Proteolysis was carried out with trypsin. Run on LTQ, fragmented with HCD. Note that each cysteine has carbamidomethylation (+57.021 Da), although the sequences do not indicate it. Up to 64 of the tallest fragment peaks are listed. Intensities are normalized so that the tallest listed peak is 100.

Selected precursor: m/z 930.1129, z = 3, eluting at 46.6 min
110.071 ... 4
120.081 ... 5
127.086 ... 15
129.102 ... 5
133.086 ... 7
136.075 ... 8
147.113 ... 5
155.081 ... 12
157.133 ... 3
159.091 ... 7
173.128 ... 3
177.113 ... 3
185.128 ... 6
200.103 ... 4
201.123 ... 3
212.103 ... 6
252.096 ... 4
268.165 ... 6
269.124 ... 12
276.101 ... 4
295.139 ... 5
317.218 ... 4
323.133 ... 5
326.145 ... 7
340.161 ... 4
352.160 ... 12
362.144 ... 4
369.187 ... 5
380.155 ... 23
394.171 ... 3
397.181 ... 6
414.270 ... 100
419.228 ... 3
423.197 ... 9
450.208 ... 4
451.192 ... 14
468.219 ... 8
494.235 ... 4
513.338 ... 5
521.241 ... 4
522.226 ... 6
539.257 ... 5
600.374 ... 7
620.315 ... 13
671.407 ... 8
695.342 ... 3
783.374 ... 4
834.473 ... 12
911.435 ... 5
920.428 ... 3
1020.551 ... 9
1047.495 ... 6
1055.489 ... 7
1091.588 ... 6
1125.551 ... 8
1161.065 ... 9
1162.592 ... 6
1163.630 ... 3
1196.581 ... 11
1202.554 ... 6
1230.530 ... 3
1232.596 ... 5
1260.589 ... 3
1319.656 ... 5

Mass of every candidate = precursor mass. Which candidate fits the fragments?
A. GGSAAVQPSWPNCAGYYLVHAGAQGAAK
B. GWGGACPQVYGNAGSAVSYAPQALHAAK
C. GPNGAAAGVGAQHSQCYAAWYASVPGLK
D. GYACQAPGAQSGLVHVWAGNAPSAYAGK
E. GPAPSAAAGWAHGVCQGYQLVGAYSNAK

C

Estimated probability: 99%
Identified fragments: 110.071 -> Imm-H; 127.086 -> a2; 129.102 -> y1-H2O; 136.075 -> Imm-Y; 147.113 -> y1; 155.081 -> b2; 159.091 -> Imm-W; 200.103 -> int. AQ; 212.103 -> int. PN; 252.096 -> b3-NH3; 268.165 -> int. PGL; 269.124 -> b3; 317.218 -> y3; 326.145 -> b4; 340.161 -> int. PNGA; 369.187 -> a5; 380.155 -> b5-NH3; 397.181 -> b5; 414.270 -> y4; 450.208 -> b6-H2O; 451.192 -> b6-NH3; 468.219 -> b6; 513.338 -> y5; 521.241 -> b7-H2O; 522.226 -> b7-NH3; 539.257 -> b7; 600.374 -> y6; 671.407 -> y7; 695.342 -> b9; 834.473 -> y8; 1020.551 -> y9; 1047.495 -> y19++; 1091.588 -> y10; 1161.065 -> y22++; 1196.581 -> y23++